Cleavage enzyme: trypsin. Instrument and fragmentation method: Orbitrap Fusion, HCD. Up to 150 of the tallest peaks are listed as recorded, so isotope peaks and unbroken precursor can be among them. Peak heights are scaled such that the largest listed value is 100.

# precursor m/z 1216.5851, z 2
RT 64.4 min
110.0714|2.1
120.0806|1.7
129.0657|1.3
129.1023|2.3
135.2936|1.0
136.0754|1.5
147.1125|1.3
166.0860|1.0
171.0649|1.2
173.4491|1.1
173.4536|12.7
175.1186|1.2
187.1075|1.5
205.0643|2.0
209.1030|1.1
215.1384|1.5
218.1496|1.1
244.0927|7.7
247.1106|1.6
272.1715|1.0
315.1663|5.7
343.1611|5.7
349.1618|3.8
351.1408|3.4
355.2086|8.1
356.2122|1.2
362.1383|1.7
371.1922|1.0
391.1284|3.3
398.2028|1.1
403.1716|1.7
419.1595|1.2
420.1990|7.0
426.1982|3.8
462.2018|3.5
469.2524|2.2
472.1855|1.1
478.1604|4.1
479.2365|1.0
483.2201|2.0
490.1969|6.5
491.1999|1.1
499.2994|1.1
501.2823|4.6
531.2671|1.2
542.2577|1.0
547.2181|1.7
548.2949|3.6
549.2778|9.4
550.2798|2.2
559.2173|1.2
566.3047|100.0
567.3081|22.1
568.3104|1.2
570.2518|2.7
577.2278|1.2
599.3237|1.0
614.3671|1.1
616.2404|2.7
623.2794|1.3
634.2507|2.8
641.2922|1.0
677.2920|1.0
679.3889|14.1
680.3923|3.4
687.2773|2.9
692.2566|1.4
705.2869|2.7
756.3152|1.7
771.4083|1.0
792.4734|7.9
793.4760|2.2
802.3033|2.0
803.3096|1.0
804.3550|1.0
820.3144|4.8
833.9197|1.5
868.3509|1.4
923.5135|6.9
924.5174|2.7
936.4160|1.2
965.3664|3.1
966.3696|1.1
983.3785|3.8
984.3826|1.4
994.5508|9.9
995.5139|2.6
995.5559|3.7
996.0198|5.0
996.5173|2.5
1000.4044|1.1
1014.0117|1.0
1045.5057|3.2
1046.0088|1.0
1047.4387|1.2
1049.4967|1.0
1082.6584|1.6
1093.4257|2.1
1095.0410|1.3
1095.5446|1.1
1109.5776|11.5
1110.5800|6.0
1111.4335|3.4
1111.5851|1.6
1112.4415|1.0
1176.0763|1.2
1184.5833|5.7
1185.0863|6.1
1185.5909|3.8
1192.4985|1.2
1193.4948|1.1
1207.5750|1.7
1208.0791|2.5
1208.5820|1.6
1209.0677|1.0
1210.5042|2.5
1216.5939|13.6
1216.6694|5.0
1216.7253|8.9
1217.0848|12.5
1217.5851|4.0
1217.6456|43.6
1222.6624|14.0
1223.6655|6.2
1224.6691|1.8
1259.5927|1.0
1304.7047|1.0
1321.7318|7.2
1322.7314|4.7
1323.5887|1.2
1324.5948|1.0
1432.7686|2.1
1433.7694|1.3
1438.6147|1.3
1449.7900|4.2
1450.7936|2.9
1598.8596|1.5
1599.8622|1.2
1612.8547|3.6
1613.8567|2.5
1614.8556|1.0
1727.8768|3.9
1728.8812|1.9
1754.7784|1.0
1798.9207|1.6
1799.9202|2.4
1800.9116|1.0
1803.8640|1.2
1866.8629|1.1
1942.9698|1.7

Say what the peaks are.
Imm-H 110.0714, b2 129.0657, y1-18 129.1023, Imm-Y 136.0754, y1 147.1125, internal-M(+15.99)G 205.0643, internal-HA 209.1030, y2 218.1496, b3 244.0927, internal-VM(+15.99) 247.1106, a4 315.1663, b4 343.1611, internal-PNH 349.1618, y3 355.2086, y3 isotope 356.2122, internal-DVM(+15.99) 362.1383, internal-DVM(+15.99)G 419.1595, internal-PNHA 420.1990, b5-64 426.1982, a5 462.2018, y4 469.2524, b5-18 472.1855, b6-64 483.2201, b5 490.1969, b5 isotope 491.1999, b6 547.2181, y5-17 549.2778, y5-17 isotope 550.2798, y5 566.3047, y5 isotope 567.3081, y5 2nd isotope 568.3104, b7-64 570.2518, b7-18 616.2404, b7 634.2507, b8-64 641.2922, a8 677.2920, y6 679.3889, y6 isotope 680.3923, b8-18 687.2773, b8 705.2869, b9-64 756.3152, y7 792.4734, y7 isotope 793.4760, b9-18 802.3033, b9-18 isotope 803.3096, b9 820.3144, y8 923.5135, y8 isotope 924.5174, b10-18 965.3664, b10-18 isotope 966.3696, b10 983.3785, b10 isotope 984.3826, y9 994.5508, y9 isotope 995.5559, y19^2+ 1045.5057, y19^2+ isotope 1046.0088, b11-64 1047.4387, b11-18 1093.4257, y20^2+ 1095.0410, y20^2+ isotope 1095.5446, y10 1109.5776, y10 isotope 1110.5800, b11 1111.4335, y10 2nd isotope 1111.5851, b11 isotope 1112.4415, precursor-64^2+ 1184.5833, precursor-64^2+ isotope 1185.0863, precursor-64^2+ 2nd isotope 1185.5909, b12-18 1192.4985, b12-18 isotope 1193.4948, precursor-18^2+ 1207.5750, precursor-18^2+ isotope 1208.0791, precursor-18^2+ 2nd isotope 1208.5820, b12 1210.5042, y11 1222.6624, y11 isotope 1223.6655, y11 2nd isotope 1224.6691, b13-64 1259.5927, y12-17 1304.7047, y12 1321.7318, y12 isotope 1322.7314, b13 1323.5887, b13 isotope 1324.5948, y13-17 1432.7686, y13-17 isotope 1433.7694, b14 1438.6147, y13 1449.7900, y13 isotope 1450.7936, y14 1612.8547, y14 isotope 1613.8567, y14 2nd isotope 1614.8556, y15 1727.8768, y15 isotope 1728.8812, y16 1798.9207, y16 isotope 1799.9202, y16 2nd isotope 1800.9116, b18 1866.8629, y18 1942.9698

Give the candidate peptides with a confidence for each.
GADVM(+15.99)GSADYQVIDAMLIPNHAK (0.99)

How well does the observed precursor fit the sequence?
Error in ppm: +1.8 (calculated m/z 1216.5829).

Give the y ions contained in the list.
y1, y2, y3, y4, y5, y6, y7, y8, y9, y10, y11, y12, y13, y14, y15, y16, y18, y19 and y20.

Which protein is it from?
Extracellular solute-binding protein, family 1 (SMUL_2868, A0AA86ANI4, Sulfurospirillum multivorans), residues 69 to 91.

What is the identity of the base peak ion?
The peak at m/z 566.3047 is assigned to y5, which represents the last 5 residues (PNHAK), charge 1+.